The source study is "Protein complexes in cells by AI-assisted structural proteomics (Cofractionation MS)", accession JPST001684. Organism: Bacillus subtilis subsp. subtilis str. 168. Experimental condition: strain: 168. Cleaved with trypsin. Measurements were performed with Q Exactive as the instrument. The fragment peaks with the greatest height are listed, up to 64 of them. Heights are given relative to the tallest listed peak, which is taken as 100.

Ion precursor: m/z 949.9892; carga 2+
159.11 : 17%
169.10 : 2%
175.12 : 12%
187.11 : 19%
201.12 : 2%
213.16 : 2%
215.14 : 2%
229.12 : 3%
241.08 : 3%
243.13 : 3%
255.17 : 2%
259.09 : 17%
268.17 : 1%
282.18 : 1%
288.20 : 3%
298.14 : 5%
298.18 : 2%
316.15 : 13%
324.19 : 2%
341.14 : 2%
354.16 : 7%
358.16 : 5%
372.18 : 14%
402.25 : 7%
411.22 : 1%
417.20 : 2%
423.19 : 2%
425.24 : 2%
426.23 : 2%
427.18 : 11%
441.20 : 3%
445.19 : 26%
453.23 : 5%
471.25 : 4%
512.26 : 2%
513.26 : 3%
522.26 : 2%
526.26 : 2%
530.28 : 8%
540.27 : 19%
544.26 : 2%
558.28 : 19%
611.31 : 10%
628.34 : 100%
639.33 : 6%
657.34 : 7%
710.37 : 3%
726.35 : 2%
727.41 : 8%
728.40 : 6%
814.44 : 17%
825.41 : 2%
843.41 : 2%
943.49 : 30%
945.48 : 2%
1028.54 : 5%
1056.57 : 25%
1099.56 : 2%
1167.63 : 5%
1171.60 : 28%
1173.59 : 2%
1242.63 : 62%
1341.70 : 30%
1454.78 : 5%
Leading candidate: unidentified
Neutral mass: 1897.964 Da